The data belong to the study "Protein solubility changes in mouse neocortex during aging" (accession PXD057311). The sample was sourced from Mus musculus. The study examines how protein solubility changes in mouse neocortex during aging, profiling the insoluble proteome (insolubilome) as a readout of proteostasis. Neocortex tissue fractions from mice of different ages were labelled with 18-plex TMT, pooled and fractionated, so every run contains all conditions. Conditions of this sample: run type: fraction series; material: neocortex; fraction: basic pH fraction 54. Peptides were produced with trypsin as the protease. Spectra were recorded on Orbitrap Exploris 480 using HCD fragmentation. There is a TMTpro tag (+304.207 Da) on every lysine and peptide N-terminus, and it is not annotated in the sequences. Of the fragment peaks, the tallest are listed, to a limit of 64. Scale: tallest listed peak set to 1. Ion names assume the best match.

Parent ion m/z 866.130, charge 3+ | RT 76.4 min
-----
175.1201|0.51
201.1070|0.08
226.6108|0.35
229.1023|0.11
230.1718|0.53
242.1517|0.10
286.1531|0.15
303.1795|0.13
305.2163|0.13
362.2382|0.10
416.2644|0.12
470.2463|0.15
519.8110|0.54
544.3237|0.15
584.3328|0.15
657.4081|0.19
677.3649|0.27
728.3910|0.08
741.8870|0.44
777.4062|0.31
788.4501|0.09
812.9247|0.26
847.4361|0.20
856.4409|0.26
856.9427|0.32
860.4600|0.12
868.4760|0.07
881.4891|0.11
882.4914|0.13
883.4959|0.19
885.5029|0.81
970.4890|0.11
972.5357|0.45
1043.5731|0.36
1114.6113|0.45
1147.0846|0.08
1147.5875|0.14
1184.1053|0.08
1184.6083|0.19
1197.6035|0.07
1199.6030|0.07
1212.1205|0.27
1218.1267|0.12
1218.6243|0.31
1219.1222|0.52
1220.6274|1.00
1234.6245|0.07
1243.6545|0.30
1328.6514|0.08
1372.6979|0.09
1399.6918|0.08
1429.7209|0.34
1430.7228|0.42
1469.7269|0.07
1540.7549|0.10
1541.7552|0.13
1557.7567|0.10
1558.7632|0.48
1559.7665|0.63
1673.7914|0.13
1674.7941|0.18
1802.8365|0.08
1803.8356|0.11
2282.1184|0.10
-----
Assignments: y1 +R = 175.1201, y2 +Q = 303.1795, y3 +I = 416.2644, y4 +Q = 544.3237, y5 +L = 657.4081, y6 +M = 788.4501, y7 +P = 885.5029, y8 +S = 972.5357, y9 +A = 1043.5731, y10 +A = 1114.6113, y11 +E = 1243.6545, y12 +E = 1372.6979, y13 +G = 1429.7209, y14 +E = 1558.7632, y15 +D = 1673.7914, y16 +E = 1802.8365, b1 +G = 362.2382, b4++ +KED = 519.8110, b5++ +E = 584.3328, b7++ +GE = 677.3649, b8++ +E = 741.8870, b9++ +A = 777.4062, b10++ +A = 812.9247, b11++ +S = 856.4409, b13++ +PM = 970.4890, y2-NH3 = 286.1531, y7-NH3 = 868.4760, y14-H2O = 1540.7549, b11-H2O++ = 847.4361, prec-NH3+++ = 860.4600, PM-CO internal = 201.1070, PM internal = 229.1023, LQ internal = 242.1517, PMLQ internal = 470.2463, whole tag = 305.2163, b11++ M+1 = 856.9427, y13 M+1 = 1430.7228, y14-H2O M+1 = 1541.7552, y14 M+1 = 1559.7665, y15 M+1 = 1674.7941, y16 M+1 = 1803.8356
Putative peptide: GKEDEGEEAASPMLQIQR - 99%
Elemental formula: C97[13C]14H184N26[15N]4O38S
Calculated monoisotopic mass: 2595.3460 Da
Bond coverage: 17 of 17
From protein: Cytoplasmic dynein 1 heavy chain 1 (Dync1h1, Q9JHU4)
Location: 2398-2415